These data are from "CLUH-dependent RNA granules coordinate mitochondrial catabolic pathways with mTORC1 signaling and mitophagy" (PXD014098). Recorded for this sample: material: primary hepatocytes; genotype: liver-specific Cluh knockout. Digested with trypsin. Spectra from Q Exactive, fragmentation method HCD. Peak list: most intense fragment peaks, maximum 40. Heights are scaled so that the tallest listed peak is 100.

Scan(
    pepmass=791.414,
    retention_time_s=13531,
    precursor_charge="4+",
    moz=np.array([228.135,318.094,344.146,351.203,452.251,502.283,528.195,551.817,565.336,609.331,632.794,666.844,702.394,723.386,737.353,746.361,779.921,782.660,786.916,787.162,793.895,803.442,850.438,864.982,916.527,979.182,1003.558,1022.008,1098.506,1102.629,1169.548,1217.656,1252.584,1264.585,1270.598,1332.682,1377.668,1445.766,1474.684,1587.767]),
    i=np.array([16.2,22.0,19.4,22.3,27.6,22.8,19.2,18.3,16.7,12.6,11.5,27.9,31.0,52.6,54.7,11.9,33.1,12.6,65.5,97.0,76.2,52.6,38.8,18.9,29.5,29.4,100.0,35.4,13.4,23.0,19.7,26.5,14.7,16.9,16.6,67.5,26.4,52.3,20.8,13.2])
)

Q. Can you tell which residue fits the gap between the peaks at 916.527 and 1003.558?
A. The spacing of 87.031 matches serine (S), whose residue mass is 87.032.

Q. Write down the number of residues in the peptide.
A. Residue count: 29.

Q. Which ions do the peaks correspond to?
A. 351.203 y3; 452.251 y4; 565.336 y5; 702.394 y6; 803.442 y7; 916.527 y8; 1003.558 y9; 502.283 y9++; 1102.629 y10; 551.817 y10++; 1217.656 y11; 609.331 y11++; 1332.682 y12; 666.844 y12++; 1445.766 y13; 723.386 y13++; 779.921 y14++; 864.982 y16++; 979.182 y27+++; 228.135 b2; 746.361 b14++; 528.195 b5-NH3; 1098.506 b10-NH3; 1169.548 b11-NH3; 1270.598 b12-NH3; 1474.684 b14-NH3; 737.353 b14-H2O++; 1587.767 b15-NH3; 793.895 b15-H2O++; 850.438 b16-H2O++; 1022.008 b19-H2O++; 786.916 parent-H2O++++; 787.162 parent-NH3++++; 318.094 SDD internal; 344.146 DDL internal

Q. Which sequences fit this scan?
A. QVSDDLTERAATFGLILDDVSLTHLTFGK
Chance of being right: 99%

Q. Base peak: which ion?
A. The ion y9 gives the peak at m/z 1003.558; it corresponds to the last 9 residues (SLTHLTFGK), charge 1+.

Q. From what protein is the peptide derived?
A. Prohibitin 1 (Phb1, P67778), residues 149 to 177; it is shared, with other genes numbering 1.

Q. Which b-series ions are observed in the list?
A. b2 and b14.

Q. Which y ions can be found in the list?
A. y3, y4, y5, y6, y7, y8, y9, y10, y11, y12, y13, y14, y16 and y27.